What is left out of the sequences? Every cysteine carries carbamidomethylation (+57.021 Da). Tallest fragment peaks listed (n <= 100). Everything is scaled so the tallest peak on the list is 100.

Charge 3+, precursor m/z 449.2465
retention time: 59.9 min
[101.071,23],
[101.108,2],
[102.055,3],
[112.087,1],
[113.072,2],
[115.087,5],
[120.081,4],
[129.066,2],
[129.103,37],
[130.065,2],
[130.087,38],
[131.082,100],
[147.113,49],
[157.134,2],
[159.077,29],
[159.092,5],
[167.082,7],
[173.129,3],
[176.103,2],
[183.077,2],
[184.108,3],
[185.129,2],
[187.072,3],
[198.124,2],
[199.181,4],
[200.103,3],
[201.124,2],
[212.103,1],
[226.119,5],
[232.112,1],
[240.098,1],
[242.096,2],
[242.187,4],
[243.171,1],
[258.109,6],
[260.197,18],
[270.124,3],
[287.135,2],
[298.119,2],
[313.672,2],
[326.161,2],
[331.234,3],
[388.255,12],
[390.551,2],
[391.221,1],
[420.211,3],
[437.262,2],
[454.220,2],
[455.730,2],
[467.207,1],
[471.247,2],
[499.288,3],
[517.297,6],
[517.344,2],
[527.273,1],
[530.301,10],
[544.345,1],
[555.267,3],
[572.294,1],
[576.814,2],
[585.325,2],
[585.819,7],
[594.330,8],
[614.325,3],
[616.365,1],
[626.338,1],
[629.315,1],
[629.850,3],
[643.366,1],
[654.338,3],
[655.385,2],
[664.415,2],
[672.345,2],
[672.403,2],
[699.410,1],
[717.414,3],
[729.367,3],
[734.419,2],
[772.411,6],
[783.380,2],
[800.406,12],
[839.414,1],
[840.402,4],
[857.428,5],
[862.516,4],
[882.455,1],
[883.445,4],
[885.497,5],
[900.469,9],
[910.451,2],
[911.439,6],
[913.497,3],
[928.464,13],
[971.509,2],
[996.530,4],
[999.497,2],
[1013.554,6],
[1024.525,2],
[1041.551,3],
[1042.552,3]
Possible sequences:
#1 SAQWRTVEGALK (almost certain, 99%)
Mods: none
Chemical formula: C59H96N18O18
Calculated monoisotopic mass: 1344.7150 Da
Error: +2.0 ppm
Source protein: MICOS complex subunit Mic60 (Immt, Q8CAQ8)
Location: 270-281
Measured neutral mass: 1344.718 Da
Residues the ladder does not order: none
Assigned peaks: a2 = 131.082, y1 = 147.113, y1-NH3 = 130.087, y1-H2O = 129.103, b2 = 159.077, immonium Q = 101.071, y2 = 260.197, y4 = 388.255, y9++ = 530.301, y10++ = 594.330, y10-NH3++ = 585.819, y5 = 517.297, internal EGA = 258.109, immonium W = 159.092, y2-H2O = 242.187, y11++ = 629.850, internal AQ = 200.103, y3 = 331.234, y5-H2O = 499.288, internal TV-CO = 173.129, immonium E = 102.055, internal EG = 187.072, y7 = 717.414, internal QWR = 471.247, y8++ = 437.262, y10-H2O++ = 585.325, internal TV = 201.124, internal GA = 129.066, b3 = 287.135, internal AL = 185.129, immonium K = 101.108, internal AL-CO = 157.134, y2-NH3 = 243.171, internal QWRT = 572.294, b5 = 629.315, y7-H2O = 699.410, internal EGA-H2O = 240.098, y6 = 616.365, immonium R-NH3 = 112.087

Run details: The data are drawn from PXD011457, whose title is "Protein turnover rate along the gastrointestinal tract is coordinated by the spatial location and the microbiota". The sample was obtained from Mus musculus. The sample: fraction: SAX fraction pH 11. The digestion used trypsin. Fragmentation | HCD.